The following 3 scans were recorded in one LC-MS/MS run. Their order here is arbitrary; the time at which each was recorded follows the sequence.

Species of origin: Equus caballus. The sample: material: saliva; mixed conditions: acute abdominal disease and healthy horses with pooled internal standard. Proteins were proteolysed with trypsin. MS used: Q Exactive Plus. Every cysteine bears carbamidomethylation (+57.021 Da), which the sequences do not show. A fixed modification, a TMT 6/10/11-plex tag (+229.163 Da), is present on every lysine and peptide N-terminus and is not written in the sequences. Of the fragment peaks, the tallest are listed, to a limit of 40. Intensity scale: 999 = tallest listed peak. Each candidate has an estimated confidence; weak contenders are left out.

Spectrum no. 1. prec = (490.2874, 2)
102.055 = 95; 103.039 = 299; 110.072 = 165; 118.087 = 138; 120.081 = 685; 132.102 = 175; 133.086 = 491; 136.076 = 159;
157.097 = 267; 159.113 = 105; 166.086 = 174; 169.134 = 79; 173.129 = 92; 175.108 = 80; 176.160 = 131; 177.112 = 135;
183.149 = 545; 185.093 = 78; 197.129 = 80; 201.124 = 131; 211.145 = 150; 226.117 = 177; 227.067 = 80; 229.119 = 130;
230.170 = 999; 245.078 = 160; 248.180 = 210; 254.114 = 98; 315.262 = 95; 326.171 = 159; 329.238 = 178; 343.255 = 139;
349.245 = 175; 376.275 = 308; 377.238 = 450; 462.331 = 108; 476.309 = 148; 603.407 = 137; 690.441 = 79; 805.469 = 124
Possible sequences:
* FLLSDGV 98%
Labelled peaks: 118.087 y1, 120.081 imm F, 157.097 y2-H2O, 175.108 y2, 230.170 intact tag, 349.245 a1, 377.238 b1, 462.331 a2, 603.407 b3, 690.441 b4, 805.469 b5
RT: 107.8 min

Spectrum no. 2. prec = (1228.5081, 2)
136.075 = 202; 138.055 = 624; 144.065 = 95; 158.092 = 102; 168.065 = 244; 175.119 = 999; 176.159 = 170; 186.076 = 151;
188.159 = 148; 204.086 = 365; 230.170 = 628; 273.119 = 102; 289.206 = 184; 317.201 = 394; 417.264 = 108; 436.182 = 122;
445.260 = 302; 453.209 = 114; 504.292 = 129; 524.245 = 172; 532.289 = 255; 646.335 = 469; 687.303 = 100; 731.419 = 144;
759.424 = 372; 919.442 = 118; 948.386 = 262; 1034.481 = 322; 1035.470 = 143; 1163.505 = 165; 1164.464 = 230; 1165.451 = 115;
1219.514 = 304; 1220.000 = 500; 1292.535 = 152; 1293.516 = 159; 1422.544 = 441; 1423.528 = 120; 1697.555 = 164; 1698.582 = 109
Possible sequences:
* SQSNICDEESETCYAYDR 99%
Labelled peaks: 136.075 imm Y, 158.092 y1-NH3, 175.119 y1, 230.170 intact tag, 273.119 y2-NH3, 289.206 a1, 317.201 b1, 417.264 a2, 436.182 y3-NH3, 445.260 b2, 453.209 y3, 504.292 a3, 524.245 y4, 532.289 b3, 646.335 b4, 687.303 y5, 731.419 a5, 759.424 b5, 919.442 b6, 948.386 y7, 1034.481 b7, 1163.505 b8, 1164.464 y9, 1219.514 precursor-H2O++, 1220.000 precursor-NH3++, 1293.516 y10, 1422.544 y11
RT: 68.7 min

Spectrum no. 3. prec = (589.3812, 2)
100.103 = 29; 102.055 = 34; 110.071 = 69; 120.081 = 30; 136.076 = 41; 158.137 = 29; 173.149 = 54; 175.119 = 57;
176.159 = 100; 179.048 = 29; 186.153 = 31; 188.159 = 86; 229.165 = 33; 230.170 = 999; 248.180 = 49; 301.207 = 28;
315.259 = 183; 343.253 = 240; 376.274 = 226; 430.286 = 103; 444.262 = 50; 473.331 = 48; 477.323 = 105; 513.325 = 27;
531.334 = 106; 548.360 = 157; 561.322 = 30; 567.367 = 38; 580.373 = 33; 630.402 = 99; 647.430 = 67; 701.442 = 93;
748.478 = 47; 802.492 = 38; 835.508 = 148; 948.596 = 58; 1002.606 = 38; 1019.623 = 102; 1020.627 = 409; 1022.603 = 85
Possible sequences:
* LSTVATK 99%
Labelled peaks: 230.170 intact tag, 315.259 a1, 343.253 b1, 376.274 y1, 430.286 b2, 477.323 y2, 513.325 b3-H2O, 531.334 b3, 548.360 y3, 580.373 precursor-H2O++, 630.402 b4, 647.430 y4, 701.442 b5, 748.478 y5, 802.492 b6, 835.508 y6
RT: 67.9 min